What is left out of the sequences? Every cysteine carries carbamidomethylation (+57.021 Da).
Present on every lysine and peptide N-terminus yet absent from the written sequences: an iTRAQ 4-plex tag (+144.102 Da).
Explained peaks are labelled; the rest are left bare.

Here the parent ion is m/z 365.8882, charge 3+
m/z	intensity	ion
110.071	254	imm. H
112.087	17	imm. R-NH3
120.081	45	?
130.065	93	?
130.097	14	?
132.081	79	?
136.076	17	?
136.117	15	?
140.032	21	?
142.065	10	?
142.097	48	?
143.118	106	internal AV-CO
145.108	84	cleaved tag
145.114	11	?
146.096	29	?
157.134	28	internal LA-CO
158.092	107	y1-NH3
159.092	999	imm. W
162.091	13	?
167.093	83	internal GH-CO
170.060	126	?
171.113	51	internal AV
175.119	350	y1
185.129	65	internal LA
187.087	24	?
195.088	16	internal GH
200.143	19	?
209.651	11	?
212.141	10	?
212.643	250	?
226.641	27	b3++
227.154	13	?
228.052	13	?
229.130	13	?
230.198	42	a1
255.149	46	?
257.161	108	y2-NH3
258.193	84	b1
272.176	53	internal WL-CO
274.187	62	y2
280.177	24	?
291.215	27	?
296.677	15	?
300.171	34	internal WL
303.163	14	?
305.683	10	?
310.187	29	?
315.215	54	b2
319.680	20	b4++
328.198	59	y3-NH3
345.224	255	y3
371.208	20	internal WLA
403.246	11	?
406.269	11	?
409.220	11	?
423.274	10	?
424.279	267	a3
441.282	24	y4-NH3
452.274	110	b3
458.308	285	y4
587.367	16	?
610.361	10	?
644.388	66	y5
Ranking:
- LGHWLAVR, probability 0.99
Mods: only the fixed ones
Chemical formula: C49[13C]3H82N15[15N]O10
Precursor mass error: -3.9 ppm
Bonds covered: 7 of 7
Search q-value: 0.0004
Species: Mus musculus
Residues the ladder does not order: none

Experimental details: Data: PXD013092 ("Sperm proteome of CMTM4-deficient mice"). Sample: Mus musculus. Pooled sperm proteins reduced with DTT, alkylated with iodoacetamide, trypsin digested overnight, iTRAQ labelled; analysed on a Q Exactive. Recorded for this sample: material: sperm; itraq mix: Cmtm4 knockout and wild type. Protein cleavage by trypsin. Measurements were performed with Q Exactive as the instrument.